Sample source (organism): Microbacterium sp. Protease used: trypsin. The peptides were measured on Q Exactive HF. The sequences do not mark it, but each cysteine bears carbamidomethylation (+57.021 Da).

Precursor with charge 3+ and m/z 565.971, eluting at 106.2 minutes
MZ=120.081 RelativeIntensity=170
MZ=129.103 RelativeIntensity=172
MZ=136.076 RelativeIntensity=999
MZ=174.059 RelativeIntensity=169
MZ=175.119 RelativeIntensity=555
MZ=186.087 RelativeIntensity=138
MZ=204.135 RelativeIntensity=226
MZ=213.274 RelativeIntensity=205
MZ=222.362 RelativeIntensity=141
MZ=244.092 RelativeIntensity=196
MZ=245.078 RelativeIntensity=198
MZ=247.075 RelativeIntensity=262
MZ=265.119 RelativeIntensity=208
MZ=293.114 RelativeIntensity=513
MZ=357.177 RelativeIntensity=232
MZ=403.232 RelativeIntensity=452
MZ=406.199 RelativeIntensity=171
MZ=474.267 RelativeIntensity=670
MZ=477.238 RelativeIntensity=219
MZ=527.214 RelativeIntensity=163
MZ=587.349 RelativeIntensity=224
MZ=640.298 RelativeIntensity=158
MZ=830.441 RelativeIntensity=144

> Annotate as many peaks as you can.
129.103 -> y1-H2O, 136.076 -> imm(Y), 186.087 -> internal QG, 204.135 -> y2, 244.092 -> internal NE, 265.119 -> a2, 293.114 -> b2, 357.177 -> internal INE, 403.232 -> y4, 406.199 -> b3, 474.267 -> y5, 477.238 -> internal EIYA, 587.349 -> y6, 640.298 -> b5, 830.441 -> y8

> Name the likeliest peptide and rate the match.
YEIYAIINELAAQGK [99%]